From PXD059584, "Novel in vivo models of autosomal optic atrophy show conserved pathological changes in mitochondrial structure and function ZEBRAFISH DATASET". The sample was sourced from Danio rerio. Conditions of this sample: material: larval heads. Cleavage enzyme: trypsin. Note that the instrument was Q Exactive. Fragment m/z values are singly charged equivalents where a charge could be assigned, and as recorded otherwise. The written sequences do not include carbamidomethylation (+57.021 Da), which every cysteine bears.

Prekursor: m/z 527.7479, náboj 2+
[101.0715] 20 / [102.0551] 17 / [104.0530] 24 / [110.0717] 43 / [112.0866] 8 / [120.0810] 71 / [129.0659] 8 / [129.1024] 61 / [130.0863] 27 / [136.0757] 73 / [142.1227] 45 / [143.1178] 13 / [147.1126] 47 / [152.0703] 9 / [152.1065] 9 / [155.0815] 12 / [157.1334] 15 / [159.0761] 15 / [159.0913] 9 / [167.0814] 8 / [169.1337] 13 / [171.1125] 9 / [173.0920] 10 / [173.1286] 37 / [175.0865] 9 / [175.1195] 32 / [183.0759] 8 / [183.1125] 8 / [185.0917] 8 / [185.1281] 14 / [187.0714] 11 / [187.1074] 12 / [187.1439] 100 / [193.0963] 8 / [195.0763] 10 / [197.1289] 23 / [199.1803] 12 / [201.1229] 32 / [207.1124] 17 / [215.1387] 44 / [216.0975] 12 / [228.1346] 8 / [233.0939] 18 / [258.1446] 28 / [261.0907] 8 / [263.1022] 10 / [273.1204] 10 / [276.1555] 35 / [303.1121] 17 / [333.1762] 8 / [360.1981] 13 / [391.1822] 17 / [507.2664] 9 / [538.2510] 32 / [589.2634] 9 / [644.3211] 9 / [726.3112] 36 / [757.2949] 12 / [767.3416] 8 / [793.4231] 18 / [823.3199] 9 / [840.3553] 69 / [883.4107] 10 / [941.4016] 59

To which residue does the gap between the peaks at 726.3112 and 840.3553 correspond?
The residue mass of asparagine (N) is 114.0429, which matches the gap of 114.0441.

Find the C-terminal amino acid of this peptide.
K = lysine.

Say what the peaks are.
{"imm. E": 102.0551, "imm. M": 104.0530, "imm. F": 120.0810, "y1-H2O": 129.1024, "y1-NH3": 130.0863, "y1": 147.1126, "a2": 187.1439, "b2-H2O": 197.1289, "b2": 215.1387, "int. TN": 216.0975, "y2-H2O": 258.1446, "int. FD": 263.1022, "int. TNG": 273.1204, "y2": 276.1555, "int. NGM": 303.1121, "y3": 391.1822, "y4": 538.2510, "y6": 726.3112, "y7": 840.3553, "y8": 941.4016}

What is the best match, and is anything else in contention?
ITNGMFDEK (confidence 0.99)

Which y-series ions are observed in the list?
y1, y2, y3, y4, y6, y7 and y8.

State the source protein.
Creatine kinase S-type, mitochondrial isoform X2 (ckmt2b, A0AC58JL81), residues 145 to 153.

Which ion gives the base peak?
m/z 187.1439 corresponds to a2, i.e. the first 2 residues (IT), charge 1+, minus CO.

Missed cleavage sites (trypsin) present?
None present.